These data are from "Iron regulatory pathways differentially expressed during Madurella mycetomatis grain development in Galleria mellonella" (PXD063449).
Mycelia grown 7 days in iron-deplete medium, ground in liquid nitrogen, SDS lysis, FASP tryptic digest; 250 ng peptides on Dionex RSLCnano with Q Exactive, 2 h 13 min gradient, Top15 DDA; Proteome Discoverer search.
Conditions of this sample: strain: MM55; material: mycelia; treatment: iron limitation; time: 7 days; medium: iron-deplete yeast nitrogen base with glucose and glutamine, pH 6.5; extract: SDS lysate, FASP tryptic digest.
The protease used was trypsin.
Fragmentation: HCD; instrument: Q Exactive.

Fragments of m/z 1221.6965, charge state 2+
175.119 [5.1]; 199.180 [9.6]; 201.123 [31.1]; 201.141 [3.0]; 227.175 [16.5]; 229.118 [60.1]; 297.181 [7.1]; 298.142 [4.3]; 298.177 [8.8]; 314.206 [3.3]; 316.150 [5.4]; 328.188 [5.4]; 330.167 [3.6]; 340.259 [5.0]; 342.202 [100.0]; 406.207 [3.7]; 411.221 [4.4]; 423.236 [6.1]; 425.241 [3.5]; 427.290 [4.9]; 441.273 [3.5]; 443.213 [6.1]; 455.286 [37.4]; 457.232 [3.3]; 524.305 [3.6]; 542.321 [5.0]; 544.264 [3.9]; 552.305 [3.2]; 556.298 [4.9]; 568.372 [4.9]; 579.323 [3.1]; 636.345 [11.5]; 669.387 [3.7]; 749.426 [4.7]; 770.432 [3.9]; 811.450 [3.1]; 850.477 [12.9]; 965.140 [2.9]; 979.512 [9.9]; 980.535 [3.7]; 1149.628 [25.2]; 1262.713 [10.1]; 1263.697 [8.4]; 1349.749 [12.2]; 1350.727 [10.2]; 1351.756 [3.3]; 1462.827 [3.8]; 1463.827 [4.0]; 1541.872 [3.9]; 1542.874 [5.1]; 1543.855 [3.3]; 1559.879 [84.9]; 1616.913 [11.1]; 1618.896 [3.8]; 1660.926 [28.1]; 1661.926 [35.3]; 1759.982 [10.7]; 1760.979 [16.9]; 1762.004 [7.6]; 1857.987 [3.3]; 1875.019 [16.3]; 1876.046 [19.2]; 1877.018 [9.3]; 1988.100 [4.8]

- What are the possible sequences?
  - DLLLLDVTPLSLGIETLGGVFTR [99%]

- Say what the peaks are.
  175.12,y1
199.18,int. LL-CO
201.12,a2
227.18,int. LL
229.12,b2
298.14,int. DVT-H2O
298.18,int. VTP
314.21,a3
316.15,int. DVT
328.19,int. LDV
340.26,int. LLL
342.20,b3
406.21,y3-NH3
423.24,y3
427.29,a4
441.27,int. LLDV
455.29,b4
568.37,b5
579.32,y5
636.35,y6
749.43,y7
850.48,y8
979.51,y9
1149.63,y11
1262.71,y12
1349.75,y13
1462.83,y14
1463.83,y14 isotope
1541.87,y15-H2O
1542.87,y15-H2O isotope
1559.88,y15
1660.93,y16
1661.93,y16 isotope
1759.98,y17
1760.98,y17 isotope
1857.99,y18-NH3
1875.02,y18
1988.10,y19

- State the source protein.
  Iron-sulfur cluster biogenesis chaperone, mitochondrial (MMYC01_204400, A0A175WA11), residues 425 to 447.